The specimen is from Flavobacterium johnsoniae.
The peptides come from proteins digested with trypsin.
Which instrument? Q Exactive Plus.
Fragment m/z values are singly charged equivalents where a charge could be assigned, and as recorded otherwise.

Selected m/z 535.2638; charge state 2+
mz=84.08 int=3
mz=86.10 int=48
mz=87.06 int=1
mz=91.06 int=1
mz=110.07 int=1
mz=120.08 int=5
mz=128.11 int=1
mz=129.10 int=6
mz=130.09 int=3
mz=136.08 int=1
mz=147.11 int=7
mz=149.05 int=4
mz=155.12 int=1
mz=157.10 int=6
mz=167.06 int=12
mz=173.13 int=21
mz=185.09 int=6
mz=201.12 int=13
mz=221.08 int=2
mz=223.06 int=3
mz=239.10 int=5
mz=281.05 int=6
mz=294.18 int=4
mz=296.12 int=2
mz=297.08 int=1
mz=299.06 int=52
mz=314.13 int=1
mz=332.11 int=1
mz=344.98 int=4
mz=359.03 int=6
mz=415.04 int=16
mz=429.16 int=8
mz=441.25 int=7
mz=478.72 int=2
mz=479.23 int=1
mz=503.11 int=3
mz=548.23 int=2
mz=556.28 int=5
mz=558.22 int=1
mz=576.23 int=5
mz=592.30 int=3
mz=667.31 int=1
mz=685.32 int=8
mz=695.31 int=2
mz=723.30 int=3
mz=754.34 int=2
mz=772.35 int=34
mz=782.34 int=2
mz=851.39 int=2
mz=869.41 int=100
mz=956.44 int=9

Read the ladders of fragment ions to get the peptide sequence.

The precursor ion (m/z 535.2638, charge 2+) has a neutral mass of 1068.513 Da.

We read the y series from the C-terminus, starting from water plus a proton (19.018):
y1 147.11: +128.09 = K
y2 294.18: +147.07 = F
y3 441.25: +147.07 = F
y4 556.28: +115.03 = D
y5 685.32: +129.04 = E
y6 772.35: +87.03 = S
y7 869.41: +97.06 = P
y8 956.44: +87.03 = S
Difference between MH+ and the last y ion: 113.08 = L/I

The matching sequence is ISPSEDFFK, which has a calculated mass of 1068.513 Da. The ladders do not distinguish L from I.

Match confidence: 0.99
Peak annotations: K-NH3 immonium (84.08); L/I immonium (86.10); F immonium (120.08); y1-H2O (129.10); y1-NH3 (130.09); y1 (147.11); int(SP-CO) (157.10); a2 (173.13); int(SP) (185.09); b2 (201.12); y2 (294.18); int(PSE-H2O) (296.12); int(PSE) (314.13); int(SED) (332.11); int(PSED) (429.16); y3 (441.25); y8++ (478.72); y4 (556.28); int(PSEDF) (576.23); y5-H2O (667.31); y5 (685.32); int(PSEDFF) (723.30); y6-H2O (754.34); y6 (772.35); y7-H2O (851.39); y7 (869.41); y8 (956.44)